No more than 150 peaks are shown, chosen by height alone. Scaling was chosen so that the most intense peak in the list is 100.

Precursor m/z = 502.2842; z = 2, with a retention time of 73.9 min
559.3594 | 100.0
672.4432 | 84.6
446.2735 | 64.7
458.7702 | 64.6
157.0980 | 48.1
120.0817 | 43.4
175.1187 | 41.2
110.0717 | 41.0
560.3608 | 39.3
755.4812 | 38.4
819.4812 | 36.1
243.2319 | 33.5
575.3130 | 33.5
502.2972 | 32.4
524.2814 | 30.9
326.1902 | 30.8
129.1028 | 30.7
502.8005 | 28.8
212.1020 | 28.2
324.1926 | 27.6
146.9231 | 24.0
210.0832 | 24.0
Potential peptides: {"SPM[Oxidation]LITGIR": "very high"}
Modified residues: oxidation on M3 | Calculated monoisotopic mass: 1002.5532 Da | Mass error: +0.6 ppm | Intensity explained: 56% | Cleavages seen: 6 of 8 | Protein match: Pseudouridylate synthase TRUB2, mitochondrial (TRUB2, O95900) | Position in protein: 204-212 | Order not shown by the fragments: T6-I8
Interpreted peaks: 559.3594 (y5), 672.4432 (y6), 446.2735 (y4), 458.7702 (y8++), 157.0980 (a2), 175.1187 (y1), 560.3608 (y5 isotope), 755.4812 (y7-CH4SO), 819.4812 (y7)

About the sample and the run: Species of origin: Homo sapiens. Protease for the digest: trypsin. Instrument: Orbitrap Exploris 480; fragmentation: HCD.